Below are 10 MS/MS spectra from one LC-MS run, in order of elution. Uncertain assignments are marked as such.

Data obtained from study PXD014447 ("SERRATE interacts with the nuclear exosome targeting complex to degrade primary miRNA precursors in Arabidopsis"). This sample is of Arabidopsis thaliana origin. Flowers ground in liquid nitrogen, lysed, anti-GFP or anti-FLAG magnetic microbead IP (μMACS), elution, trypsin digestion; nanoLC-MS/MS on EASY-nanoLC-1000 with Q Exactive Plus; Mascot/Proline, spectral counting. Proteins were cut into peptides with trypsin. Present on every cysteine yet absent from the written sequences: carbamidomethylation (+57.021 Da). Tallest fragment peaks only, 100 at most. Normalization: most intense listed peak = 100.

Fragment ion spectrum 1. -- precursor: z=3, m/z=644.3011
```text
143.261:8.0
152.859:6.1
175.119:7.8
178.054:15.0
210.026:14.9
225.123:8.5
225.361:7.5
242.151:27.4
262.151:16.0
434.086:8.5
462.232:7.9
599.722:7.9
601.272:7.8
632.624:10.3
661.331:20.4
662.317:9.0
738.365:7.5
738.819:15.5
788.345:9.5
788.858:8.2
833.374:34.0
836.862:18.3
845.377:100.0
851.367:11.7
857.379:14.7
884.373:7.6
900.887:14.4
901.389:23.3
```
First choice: LQNVERNEN(deam)GDAQAESR (confidence 85%) / LQNVERN(deam)ENGDAQAESR (confidence 10%)
Positional isomers that this scan does not fully resolve.
Mods: deamidation on N9
Chemical formula: C75H123N27O33
Backbone bonds with an ion: 8 of 16
Residues the ladder does not order: L1-Q2, E5-N9, G10-D11, A12-Q13, A14-E15
Peak assignments (best match): y1 175.119 | b2-NH3 225.123 | b2 242.151 | y2 262.151 | y4 462.232 | y6 661.331 | y13^2 738.819 | y14^2 788.345 | y8 833.374 | y15-NH3^2 836.862 | y15^2 845.377 | y16-NH3^2 900.887 | y16-NH3^2 iso1 901.389

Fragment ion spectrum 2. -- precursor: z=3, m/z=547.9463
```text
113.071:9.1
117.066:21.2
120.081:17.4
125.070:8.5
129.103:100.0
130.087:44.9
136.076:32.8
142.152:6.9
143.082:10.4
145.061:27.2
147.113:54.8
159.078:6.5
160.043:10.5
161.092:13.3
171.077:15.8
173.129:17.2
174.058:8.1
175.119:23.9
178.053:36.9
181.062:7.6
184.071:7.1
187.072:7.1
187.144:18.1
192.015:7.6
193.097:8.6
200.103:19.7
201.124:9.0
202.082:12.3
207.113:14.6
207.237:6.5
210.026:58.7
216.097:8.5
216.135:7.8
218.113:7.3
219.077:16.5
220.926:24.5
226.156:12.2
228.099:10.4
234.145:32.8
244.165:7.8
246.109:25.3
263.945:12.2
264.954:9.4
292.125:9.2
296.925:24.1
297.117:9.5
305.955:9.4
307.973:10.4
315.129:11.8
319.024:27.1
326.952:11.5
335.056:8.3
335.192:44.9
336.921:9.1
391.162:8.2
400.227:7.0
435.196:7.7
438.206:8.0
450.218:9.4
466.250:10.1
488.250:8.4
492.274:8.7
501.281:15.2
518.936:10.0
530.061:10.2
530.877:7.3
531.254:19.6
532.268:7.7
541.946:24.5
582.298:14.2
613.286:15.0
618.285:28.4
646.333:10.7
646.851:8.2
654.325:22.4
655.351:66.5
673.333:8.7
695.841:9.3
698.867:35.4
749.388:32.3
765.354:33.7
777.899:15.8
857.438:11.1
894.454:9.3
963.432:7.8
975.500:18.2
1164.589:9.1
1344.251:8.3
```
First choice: SGTSPKRW(ox)IYDTSK (confidence 55%) / SGTSP(ox)KRWIYDTSK (confidence 20%)
Positional isomers that this scan does not fully resolve.
Peak assignments (best match): a2 117.066 | y1-H2O 129.103 | y1-NH3 130.087 | immonium Y 136.076 | b2 145.061 | y1 147.113 | y2-H2O 216.135 | a3 218.113 | b3-H2O 228.099 | y2 234.145 | b3 246.109 | b4-H2O 315.129 | y3 335.192 | y4 450.218 | y11^3 466.250 | y13^3 518.936 | precursor-H2O^3 541.946 | y5 613.286 | b11^2 654.325 | y10^2 655.351 | b12-H2O^2 695.841 | y11^2 698.867 | y12^2 749.388 | y13^2 777.899

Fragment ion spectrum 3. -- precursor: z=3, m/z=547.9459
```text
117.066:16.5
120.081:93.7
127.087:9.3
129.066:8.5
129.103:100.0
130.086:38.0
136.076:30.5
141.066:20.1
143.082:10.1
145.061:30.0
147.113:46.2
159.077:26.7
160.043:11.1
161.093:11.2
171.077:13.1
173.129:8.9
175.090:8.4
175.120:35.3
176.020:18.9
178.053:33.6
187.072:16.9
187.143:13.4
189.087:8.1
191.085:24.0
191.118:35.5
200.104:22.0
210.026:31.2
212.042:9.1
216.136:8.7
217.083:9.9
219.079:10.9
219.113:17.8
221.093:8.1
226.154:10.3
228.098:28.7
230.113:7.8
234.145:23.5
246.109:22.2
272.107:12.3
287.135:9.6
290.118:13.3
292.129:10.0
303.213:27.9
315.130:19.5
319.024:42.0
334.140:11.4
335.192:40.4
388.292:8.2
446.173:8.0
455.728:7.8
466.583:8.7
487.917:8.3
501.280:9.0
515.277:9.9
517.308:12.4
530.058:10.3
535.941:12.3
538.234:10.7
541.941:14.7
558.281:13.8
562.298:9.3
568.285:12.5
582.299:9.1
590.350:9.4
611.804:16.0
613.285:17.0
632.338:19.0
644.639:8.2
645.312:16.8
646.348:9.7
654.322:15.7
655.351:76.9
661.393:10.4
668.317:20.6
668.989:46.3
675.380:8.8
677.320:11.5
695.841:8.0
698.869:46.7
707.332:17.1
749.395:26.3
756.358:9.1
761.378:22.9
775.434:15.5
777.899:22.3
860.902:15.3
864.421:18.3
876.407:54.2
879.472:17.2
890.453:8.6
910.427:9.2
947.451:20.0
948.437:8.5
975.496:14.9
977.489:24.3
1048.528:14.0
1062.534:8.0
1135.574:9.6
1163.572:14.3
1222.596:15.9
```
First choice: SGTSPKRW(ox)IYDTSK (confidence 60%) / SGTSP(ox)KRWIYDTSK (confidence 15%)
Positional isomers that this scan does not fully resolve.
Peak assignments (best match): a2 117.066 | y1-H2O 129.103 | y1-NH3 130.086 | immonium Y 136.076 | b2 145.061 | y1 147.113 | y2-H2O 216.136 | b3-H2O 228.098 | y2 234.145 | b3 246.109 | b4-H2O 315.130 | y3 335.192 | b9^2 515.277 | precursor-H2O^3 541.941 | b6 558.281 | y5 613.285 | b11-H2O^2 645.312 | y10-H2O^2 646.348 | b11^2 654.322 | y10^2 655.351 | b12-H2O^2 695.841 | y11^2 698.869 | y12^2 749.395 | y13^2 777.899 | y7-H2O 910.427

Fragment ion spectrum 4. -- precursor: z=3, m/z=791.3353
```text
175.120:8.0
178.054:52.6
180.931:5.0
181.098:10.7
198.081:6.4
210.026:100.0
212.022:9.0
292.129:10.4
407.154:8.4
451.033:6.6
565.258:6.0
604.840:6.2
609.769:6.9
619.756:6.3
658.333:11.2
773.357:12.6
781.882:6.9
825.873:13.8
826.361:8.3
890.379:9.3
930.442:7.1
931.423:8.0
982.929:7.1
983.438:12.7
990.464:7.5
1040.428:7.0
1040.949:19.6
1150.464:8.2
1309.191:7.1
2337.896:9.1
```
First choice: YQDWEGGRGGYGDASN(deam)SGNPQR (confidence 85%)
Mods: deamidation on N16
Chemical formula: C98H138N32O38
Backbone bonds with an ion: 8 of 21
Residues the ladder does not order: Y1-Q2, G6-D13, A14-S15, S17-Q21
Peak assignments: y1 175.120 | b2 292.129 | b3 407.154 | y6 658.333 | y7 773.357 | y17^2 825.873 | y18^2 890.379 | y9 931.423 | y19^2 983.438 | y20^2 1040.949

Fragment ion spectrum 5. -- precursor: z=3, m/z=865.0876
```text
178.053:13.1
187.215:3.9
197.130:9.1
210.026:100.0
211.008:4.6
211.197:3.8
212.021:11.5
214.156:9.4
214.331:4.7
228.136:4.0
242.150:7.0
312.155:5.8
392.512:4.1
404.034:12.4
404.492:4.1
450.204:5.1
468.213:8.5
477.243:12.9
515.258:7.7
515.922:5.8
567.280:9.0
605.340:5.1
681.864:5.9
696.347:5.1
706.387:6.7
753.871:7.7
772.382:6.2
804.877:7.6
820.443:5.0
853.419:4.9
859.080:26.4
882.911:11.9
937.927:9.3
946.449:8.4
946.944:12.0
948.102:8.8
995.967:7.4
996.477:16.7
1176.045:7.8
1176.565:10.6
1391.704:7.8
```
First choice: QLSSSVVQEEN(deam)GNASDQITKGASSR (confidence 85%)
Mods: deamidation on N11
Chemical formula: C103H173N33O45
Backbone bonds with an ion: 9 of 24
Residues the ladder does not order: Q1-L2, S3-V6, G12-I18, G21-R25
Peak assignments: a2 214.156 | b2 242.150 | b3-NH3 312.155 | y5 477.243 | y6 605.340 | y14^2 696.347 | y7 706.387 | y15^2 753.871 | precursor-H2O^3 859.080 | y17^2 882.911 | y18-H2O^2 937.927 | y18^2 946.944 | y19^2 996.477 | y23^2 1176.565 | y14 1391.704

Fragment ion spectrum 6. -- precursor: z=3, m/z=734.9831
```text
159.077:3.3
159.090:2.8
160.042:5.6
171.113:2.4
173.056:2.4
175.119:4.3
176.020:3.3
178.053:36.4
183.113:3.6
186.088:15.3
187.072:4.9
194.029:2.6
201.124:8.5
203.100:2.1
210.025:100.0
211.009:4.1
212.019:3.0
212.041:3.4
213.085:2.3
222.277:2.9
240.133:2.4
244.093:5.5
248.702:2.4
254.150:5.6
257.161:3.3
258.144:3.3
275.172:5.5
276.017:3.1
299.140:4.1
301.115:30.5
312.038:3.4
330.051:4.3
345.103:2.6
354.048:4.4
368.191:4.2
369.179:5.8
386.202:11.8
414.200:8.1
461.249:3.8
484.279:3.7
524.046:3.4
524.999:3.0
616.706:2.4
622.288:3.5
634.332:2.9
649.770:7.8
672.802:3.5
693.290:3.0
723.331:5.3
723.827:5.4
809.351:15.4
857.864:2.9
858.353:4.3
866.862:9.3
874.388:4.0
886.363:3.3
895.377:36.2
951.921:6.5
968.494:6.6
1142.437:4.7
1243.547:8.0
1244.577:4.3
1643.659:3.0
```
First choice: GGADLGN(deam)GDTTCDSYRTWQK (confidence 99%)
Mods: deamidation on N7
Chemical formula: C90H135N27O36S
Backbone bonds with an ion: 11 of 19
Residues the ladder does not order: G1-A3, G8-D9, C12-D13, S14-T17, Q19-K20
Peak assignments: immonium W 159.090 | b3 186.088 | internal GAD 244.093 | y2-H2O 257.161 | y2-NH3 258.144 | y2 275.172 | b4 301.115 | internal GN(deam)GD 345.103 | a5 386.202 | b5 414.200 | y3 461.249 | y9^2 622.288 | y10^2 672.802 | y11^2 723.331 | y11^2 iso1 723.827 | y13^2 809.351 | y14-H2O^2 857.864 | y14-NH3^2 858.353 | y14^2 866.862 | y15-H2O^2 886.363 | y15^2 895.377 | y16^2 951.921 | y7 968.494 | y9 1243.547

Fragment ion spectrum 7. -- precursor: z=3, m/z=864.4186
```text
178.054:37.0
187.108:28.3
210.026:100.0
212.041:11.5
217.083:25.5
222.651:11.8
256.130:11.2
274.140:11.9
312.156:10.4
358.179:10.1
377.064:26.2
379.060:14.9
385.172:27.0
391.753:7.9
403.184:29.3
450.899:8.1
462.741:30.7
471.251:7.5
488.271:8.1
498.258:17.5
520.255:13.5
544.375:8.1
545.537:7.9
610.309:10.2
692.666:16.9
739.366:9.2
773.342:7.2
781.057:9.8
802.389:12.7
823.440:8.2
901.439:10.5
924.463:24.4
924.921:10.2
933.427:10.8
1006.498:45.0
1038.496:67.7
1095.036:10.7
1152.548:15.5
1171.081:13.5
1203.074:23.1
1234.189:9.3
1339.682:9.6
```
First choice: SVSELPIM(ox)HQDWLN(deam)GKEFKCR (confidence 90%)
Mods: oxidation on M8 and deamidation on N14
Chemical formula: C113H175N31O35S2
Backbone bonds with an ion: 8 of 20
Residues the ladder does not order: S1-V2, P6-I7, M8-L13, G15-E17, F18-R21
Peak assignments: b2 187.108 | internal SE 217.083 | b3-H2O 256.130 | b3 274.140 | internal PIM(ox) 358.179 | b4-H2O 385.172 | b4 403.184 | y7^2 462.741 | b5-H2O 498.258 | y8^2 520.255 | y4 610.309 | y19^3 802.389 | y14-NH3^2 924.921 | y14^2 933.427 | y16-CH4SO^2 1006.498 | y16^2 1038.496 | y17^2 1095.036 | y19-CH4SO^2 1171.081 | y19^2 1203.074

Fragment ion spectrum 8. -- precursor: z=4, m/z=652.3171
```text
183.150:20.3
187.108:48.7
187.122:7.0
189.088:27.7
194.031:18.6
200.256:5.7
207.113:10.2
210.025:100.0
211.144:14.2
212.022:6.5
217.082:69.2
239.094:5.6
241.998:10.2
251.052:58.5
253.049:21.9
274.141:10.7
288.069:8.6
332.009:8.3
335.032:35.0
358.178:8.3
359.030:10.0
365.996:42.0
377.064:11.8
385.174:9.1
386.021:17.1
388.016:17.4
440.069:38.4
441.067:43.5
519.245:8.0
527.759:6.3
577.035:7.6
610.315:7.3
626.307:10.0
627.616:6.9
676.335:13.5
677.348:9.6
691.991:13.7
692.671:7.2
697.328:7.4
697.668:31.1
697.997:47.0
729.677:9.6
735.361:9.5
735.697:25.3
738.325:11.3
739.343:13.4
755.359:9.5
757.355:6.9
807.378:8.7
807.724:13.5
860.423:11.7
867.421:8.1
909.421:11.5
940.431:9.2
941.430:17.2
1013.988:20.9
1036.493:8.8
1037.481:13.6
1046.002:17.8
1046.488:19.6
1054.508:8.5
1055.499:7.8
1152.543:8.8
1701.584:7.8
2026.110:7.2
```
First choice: unassigned

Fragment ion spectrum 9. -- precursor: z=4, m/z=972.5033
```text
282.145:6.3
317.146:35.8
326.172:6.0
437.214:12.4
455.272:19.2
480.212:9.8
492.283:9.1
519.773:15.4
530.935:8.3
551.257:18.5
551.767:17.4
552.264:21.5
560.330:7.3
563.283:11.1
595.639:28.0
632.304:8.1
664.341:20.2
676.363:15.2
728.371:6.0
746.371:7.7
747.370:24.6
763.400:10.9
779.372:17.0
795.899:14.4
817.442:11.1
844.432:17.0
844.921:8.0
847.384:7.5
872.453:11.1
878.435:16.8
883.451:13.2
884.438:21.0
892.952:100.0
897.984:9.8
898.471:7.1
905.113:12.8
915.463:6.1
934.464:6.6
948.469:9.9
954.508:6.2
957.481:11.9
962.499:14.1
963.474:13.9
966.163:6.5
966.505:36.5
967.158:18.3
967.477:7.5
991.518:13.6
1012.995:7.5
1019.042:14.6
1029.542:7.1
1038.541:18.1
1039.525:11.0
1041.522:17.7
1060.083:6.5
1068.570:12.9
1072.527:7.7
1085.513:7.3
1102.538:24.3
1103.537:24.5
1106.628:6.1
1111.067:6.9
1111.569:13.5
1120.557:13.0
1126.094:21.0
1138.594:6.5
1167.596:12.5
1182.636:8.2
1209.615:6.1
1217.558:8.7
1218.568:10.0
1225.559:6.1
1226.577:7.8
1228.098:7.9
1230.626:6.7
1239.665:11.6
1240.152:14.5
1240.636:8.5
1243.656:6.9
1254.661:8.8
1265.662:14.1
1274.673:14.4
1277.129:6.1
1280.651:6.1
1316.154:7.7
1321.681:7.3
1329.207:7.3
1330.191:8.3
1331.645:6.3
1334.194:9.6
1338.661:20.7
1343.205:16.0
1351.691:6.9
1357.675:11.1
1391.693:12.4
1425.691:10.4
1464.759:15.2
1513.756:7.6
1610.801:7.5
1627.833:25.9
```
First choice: FSSQLISPPSPLPLDYTQEPPPPGVSN(deam)GASLEYSRR as its M+2 isotope (confidence 65%)
Peak assignments: internal SPP 282.145 | internal PLD 326.172 | internal PPSPL 492.283 | y9^2 519.773 | y15^3 530.935 | b5 563.283 | y17^3 595.639 | b6 676.363 | b7-NH3 746.371 | y14^2 747.370 | b7 763.400 | y15^2 795.899 | y16^2 844.432 | y17-NH3^2 884.438 | y17^2 892.952 | y25^3 915.463 | y18-H2O^2 948.469 | y18^2 957.481 | precursor-H2O^4 967.477 | y19-NH3^2 1012.995 | y9 1038.541 | y29^3 1041.522 | b12 1254.661 | y24^2 1316.154

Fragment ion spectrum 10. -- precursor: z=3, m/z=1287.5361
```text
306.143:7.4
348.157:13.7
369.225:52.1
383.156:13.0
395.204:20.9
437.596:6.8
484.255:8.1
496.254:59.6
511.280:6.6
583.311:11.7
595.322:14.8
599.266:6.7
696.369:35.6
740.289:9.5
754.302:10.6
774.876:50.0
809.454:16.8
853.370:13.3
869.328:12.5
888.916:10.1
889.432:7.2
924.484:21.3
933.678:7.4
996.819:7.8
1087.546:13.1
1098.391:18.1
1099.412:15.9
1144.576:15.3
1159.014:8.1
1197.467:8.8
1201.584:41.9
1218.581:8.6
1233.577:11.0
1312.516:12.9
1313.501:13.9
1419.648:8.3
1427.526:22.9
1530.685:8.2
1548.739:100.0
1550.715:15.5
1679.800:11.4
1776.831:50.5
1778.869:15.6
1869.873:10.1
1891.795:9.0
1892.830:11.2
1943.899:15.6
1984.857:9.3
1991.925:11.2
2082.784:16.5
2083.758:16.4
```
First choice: PYYTNDDNDVDDFTEYDPMPYSGGYDITVTYGR as its M+2 isotope (confidence 99%)
Mods: none
Chemical formula: C171H232N38O63S
Backbone bonds with an ion: 18 of 32
Residues the ladder does not order: P1-D6, N8-D9, F13-D17, P20-S22, Y31-R33
Peak assignments: internal PYS 348.157 | y3 395.204 | y4 496.254 | y5 595.322 | y6 696.369 | b6 754.302 | y14^2 774.876 | y7 809.454 | b7 869.328 | y16^2 888.916 | y8 924.484 | y9 1087.546 | b9 1098.391 | y10 1144.576 | b10 1197.467 | y11 1201.584 | b11 1312.516 | b12 1427.526 | y14 1548.739 | y15 1679.800 | y16 1776.831 | b17 2082.784